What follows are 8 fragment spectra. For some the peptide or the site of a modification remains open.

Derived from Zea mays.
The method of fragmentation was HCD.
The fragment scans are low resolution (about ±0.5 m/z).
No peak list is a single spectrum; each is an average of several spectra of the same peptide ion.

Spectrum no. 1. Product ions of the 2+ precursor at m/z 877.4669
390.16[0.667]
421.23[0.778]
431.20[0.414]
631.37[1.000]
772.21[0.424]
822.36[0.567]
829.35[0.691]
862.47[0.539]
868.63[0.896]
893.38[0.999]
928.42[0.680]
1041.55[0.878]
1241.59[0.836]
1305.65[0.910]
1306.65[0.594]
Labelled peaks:
390.16  y4
421.23  a4
431.20  b4-H2O or b8++
631.37  b6-H2O
822.36  y8
868.63  precursor-H2O++
893.38  y9
1305.65  y13
1306.65  y13 13C
Candidate sequences:
#1 TPIHSILVANNGM[Oxidation]AATK | probable
Bonds covered: 4 of 16

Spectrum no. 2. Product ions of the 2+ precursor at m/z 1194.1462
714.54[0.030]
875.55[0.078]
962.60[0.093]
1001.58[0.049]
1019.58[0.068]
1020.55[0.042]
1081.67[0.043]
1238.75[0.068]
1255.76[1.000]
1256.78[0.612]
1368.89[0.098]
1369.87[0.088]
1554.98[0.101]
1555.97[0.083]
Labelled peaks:
714.54  y7-NH3
875.55  y9
962.60  y10
1001.58  b10-H2O
1019.58  b10
1020.55  b10 13C
1238.75  y13-NH3
1255.76  y13
1256.78  y13 13C
1368.89  y14
1369.87  y14 13C
1554.98  y16
1555.97  y16 13C
Candidate sequences:
#1 TSLISAM[Oxidation]LGEIPPVSGSGTSVVIR | uncertain

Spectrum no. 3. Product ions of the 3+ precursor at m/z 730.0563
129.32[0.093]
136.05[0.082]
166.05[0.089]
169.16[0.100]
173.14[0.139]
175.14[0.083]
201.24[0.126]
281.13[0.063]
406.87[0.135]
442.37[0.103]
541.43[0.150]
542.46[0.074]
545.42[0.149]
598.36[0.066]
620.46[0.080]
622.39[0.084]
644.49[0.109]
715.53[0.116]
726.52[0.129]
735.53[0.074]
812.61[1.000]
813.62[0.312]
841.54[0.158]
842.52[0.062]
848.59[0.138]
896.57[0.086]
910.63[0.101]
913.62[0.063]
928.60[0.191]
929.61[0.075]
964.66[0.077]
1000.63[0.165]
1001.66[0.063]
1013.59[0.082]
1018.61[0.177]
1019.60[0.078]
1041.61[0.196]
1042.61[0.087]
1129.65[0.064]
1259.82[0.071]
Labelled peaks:
175.14  y1
406.87  y8++
442.37  b3
541.43  b4
545.42  y5
598.36  b5
644.49  y6
715.53  y7
726.52  b6
812.61  y8
813.62  y8 13C
841.54  b7
842.52  b7 13C
896.57  y9-NH3
910.63  b8-H2O
913.62  y9
928.60  b8
929.61  b8 13C
1000.63  y10
1001.66  y10 13C
1013.59  a9
1041.61  b9
1042.61  b9 13C
1129.65  y11-H2O
Candidate sequences:
#1 RVWVGQN[Deamidated]SLM[Oxidation]STPAVSAVIR | probable
#2 RVWVGQ[Deamidated]NSLM[Oxidation]STPAVSAVIR | outside chance
The site of the modification is ambiguous.
Bonds covered: 14 of 19

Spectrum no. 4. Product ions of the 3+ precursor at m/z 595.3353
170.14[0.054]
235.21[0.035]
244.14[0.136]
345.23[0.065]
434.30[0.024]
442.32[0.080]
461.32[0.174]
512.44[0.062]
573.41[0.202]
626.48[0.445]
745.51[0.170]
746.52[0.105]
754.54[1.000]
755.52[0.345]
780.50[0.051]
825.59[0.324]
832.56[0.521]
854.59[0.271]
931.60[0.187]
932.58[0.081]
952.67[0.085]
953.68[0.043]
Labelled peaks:
345.23  y3-H2O
442.32  y4-H2O
573.41  y5
626.48  b5
745.51  y7
746.52  y7 13C
754.54  b6
755.52  b6 13C
825.59  a7
832.56  y8
931.60  y9
932.58  y9 13C
952.67  b8
953.68  b8 13C
Candidate sequences:
#1 RQLIDQVVSTALPESK | probable
Bonds covered: 6 of 15

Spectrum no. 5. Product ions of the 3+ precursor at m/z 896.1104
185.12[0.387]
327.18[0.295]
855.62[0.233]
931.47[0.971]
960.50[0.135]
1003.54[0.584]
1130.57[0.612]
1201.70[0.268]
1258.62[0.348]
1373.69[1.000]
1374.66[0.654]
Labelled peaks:
855.62  y17-H2O++
931.47  y8
1130.57  y10
1201.70  y11
1258.62  y12
1373.69  y13
1374.66  y13 13C
Candidate sequences:
#1 TTPSEEAAATPSAVN[Deamidated]GAQASLENLLSR | uncertain

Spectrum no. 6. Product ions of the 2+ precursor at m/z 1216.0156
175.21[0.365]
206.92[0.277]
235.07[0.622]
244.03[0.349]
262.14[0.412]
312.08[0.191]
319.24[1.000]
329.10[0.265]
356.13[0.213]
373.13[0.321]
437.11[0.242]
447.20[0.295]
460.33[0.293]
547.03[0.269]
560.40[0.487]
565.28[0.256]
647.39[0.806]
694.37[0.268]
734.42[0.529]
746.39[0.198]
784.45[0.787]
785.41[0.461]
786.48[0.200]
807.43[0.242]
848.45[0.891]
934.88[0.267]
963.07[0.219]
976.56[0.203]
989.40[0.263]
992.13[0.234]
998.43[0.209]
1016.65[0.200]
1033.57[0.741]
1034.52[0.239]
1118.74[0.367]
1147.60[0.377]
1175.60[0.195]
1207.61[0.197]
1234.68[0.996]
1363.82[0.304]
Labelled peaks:
175.21  y1
235.07  b2
262.14  y2
319.24  y3
437.11  b4
447.20  y4
560.40  y5
565.28  b5
647.39  y6
694.37  b6
734.42  y7
848.45  y8
976.56  y9
998.43  y19++
1033.57  y10
1034.52  y10 13C
1147.60  y11
1234.68  y12
1363.82  y13
Candidate sequences:
#1 SFSDQEASSEESNGQNSSLQGSR | secure
Bonds covered: 17 of 22

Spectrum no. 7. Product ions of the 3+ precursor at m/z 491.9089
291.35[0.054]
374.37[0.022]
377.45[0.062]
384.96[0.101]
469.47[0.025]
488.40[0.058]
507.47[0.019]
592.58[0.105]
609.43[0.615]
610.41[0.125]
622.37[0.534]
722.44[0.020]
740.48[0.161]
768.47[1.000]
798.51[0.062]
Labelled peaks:
384.96  b6++
488.40  b4-H2O
609.43  y5
610.41  y5 13C
768.47  b6
Candidate sequences:
#1 RYVSDFPVYDGR | uncertain

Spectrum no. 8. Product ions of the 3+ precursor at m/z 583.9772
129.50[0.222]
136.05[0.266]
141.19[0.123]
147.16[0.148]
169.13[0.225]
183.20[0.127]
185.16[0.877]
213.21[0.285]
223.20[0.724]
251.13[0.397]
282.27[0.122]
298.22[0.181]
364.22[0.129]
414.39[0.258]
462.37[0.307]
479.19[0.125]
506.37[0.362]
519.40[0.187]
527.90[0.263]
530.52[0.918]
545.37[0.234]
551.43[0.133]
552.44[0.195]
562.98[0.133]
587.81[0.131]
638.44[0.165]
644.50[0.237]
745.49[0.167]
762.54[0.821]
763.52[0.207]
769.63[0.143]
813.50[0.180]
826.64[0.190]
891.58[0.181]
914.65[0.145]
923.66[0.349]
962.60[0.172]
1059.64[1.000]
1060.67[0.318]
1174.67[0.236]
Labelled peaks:
136.05  imm Y
147.16  y1
185.16  a2
213.21  b2
282.27  b3-H2O
298.22  y8+++
414.39  y4
530.52  y10++
551.43  y5
587.81  y11++
644.50  y12++
745.49  y7-NH3
762.54  y7
763.52  y7 13C
769.63  y14++
891.58  y8
962.60  y9
1059.64  y10
1060.67  y10 13C
1174.67  y11
Candidate sequences:
#1 VLSYLDPAEPNHGPLK | secure
Bonds covered: 10 of 15